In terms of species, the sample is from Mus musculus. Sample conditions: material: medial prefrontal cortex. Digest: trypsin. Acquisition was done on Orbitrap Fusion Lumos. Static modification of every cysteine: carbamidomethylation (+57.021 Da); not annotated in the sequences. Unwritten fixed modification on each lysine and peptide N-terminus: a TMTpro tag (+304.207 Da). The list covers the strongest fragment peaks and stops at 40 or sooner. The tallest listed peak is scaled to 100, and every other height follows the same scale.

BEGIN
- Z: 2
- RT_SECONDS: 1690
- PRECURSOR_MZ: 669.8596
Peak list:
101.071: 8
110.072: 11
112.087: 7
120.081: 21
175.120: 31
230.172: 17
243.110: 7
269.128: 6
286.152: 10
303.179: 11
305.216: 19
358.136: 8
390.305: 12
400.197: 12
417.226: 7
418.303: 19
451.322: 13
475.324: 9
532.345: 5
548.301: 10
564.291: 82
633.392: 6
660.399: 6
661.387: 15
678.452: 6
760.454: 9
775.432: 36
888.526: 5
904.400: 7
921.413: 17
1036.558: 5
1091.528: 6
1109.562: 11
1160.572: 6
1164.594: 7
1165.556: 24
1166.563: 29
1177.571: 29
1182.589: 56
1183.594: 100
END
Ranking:
1. LGGQDFNQR, high, 99%
Modifications: only the fixed ones
Molecular formula: C51[13C]7H92N16[15N]2O18
Calculated mass: 1337.7013 Da
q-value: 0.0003
Order not shown by the fragments: none
Marked peaks: 564.291 y4; 775.432 b5; 175.120 y1; 120.081 F immonium; 418.303 b1; 305.216 cleaved tag; 921.413 y8; 400.197 y3-NH3; 390.305 a1; 303.179 y2; 286.152 y2-NH3; 475.324 b2; 358.136 internal GGQD; 101.071 Q immonium; 417.226 y3; 243.110 internal NQ; 1164.594 b8; 112.087 R-NH3 immonium; 904.400 y8-NH3; 660.399 b4; 1036.558 b7; 532.345 b3